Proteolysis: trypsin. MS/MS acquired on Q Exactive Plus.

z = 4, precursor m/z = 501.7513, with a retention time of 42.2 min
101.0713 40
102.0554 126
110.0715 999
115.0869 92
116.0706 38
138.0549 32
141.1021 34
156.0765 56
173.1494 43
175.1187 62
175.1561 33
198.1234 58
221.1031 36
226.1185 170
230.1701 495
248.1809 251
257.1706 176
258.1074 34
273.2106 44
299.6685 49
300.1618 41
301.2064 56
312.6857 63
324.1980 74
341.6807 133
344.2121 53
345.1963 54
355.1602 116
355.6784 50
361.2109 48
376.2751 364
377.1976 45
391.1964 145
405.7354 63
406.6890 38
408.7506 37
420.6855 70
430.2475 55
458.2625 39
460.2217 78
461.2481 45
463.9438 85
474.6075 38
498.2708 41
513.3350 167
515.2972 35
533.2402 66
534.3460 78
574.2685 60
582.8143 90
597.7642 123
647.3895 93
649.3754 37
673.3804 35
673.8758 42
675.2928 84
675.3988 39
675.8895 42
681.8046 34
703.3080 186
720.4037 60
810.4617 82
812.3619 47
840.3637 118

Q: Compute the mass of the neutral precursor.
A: Taking the proton mass 1.00728 off the m/z and then multiplying by 4 gives 2002.976 Da.

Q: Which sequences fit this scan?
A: [TMT6plex]-DDNEHPQEPAEHK[TMT6plex]
Estimated confidence: 99%
Runners-up: nothing close

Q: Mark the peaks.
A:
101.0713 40 imm Q
102.0554 126 imm E
110.0715 999 imm H
115.0869 92 none
116.0706 38 none
138.0549 32 none
141.1021 34 none
156.0765 56 none
173.1494 43 none
175.1187 62 none
175.1561 33 none
198.1234 58 internal PQ-CO
221.1031 36 none
226.1185 170 internal PQ
230.1701 495 intact tag
248.1809 251 none
257.1706 176 y2²⁺
258.1074 34 internal QE
273.2106 44 none
299.6685 49 none
300.1618 41 none
301.2064 56 none
312.6857 63 y3-H2O²⁺
324.1980 74 none
341.6807 133 none
344.2121 53 none
345.1963 54 b1
355.1602 116 internal PQE
355.6784 50 none
361.2109 48 none
376.2751 364 y1
377.1976 45 none
391.1964 145 none
405.7354 63 y5²⁺
406.6890 38 none
408.7506 37 none
420.6855 70 b5²⁺
430.2475 55 none
458.2625 39 none
460.2217 78 b2
461.2481 45 y6-H2O²⁺
463.9438 85 none
474.6075 38 none
498.2708 41 none
513.3350 167 y2
515.2972 35 none
533.2402 66 b7²⁺
534.3460 78 none
574.2685 60 b3
582.8143 90 y8²⁺
597.7642 123 b8²⁺
647.3895 93 none
649.3754 37 none
673.3804 35 none
673.8758 42 none
675.2928 84 none
675.3988 39 none
675.8895 42 none
681.8046 34 b10²⁺
703.3080 186 b4
720.4037 60 none
810.4617 82 y5
812.3619 47 none
840.3637 118 b5

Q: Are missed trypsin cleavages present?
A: No missed sites.

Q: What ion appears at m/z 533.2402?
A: The ion at m/z 533.2402 is b7²⁺, corresponding to the first 7 residues (DDNEHPQ), charge 2+.

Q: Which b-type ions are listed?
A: b1, b2, b3, b4, b5, b7, b8 and b10.